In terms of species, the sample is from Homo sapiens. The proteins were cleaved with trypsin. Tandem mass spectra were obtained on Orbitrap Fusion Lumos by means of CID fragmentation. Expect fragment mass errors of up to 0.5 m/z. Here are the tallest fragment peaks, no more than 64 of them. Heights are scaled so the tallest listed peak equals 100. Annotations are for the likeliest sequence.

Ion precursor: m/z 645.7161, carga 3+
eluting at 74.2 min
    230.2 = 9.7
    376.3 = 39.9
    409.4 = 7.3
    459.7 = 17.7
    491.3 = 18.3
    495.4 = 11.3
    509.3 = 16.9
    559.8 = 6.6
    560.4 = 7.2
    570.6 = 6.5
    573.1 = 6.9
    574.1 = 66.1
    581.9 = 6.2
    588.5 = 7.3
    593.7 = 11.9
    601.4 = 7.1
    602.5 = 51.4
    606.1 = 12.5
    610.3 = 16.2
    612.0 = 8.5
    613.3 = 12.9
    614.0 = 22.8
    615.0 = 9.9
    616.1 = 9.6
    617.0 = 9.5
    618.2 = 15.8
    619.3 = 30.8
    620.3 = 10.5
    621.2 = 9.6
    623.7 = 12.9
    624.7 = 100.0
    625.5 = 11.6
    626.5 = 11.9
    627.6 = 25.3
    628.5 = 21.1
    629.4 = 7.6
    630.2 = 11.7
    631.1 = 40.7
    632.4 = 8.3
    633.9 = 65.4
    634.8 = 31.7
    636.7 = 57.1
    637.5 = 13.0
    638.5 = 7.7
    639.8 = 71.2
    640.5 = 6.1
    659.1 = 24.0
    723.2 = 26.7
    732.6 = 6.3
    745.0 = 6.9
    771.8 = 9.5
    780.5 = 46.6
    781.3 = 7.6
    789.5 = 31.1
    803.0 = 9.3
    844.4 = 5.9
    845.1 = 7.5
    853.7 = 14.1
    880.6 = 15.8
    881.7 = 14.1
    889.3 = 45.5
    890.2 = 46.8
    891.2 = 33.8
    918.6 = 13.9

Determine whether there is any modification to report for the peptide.
Yes, the peptide bears a TMT 6/10/11-plex tag on the N-terminus, a TMT 6/10/11-plex tag on K2 and a TMT 6/10/11-plex tag on K11.

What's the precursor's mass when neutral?
That works out to 1934.126 Da: (m/z − 1.00728) × 3.

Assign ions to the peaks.
* 376.3 = y1 +K(tmt)
* 491.3 = y2 +D
* 619.3 = y3 +Q
* 732.6 = y4 +L
* 559.8 = y8++
* 624.7 = y9++ +E
* 803.0 = y10++ +K(tmt)
* 409.4 = b3++ +(tmt)-TK(tmt)E
* 574.1 = b6++ +TVE
* 602.5 = b7++ +G
* 659.1 = b8++ +L
* 723.2 = b9++ +Q
* 780.5 = b10++ +D
* 601.4 = y3-H2O
* 459.7 = y6++ or b4++
* 509.3 = y7++ or b5++
* 789.5 = y5 or a3
* 918.6 = y6 or b4
* 639.8 = precursor-H2O+++
* 620.3 = y3 iso1

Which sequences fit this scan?
(tmt)-TK(tmt)ETVEGLQDK(tmt)
Match confidence: 0.99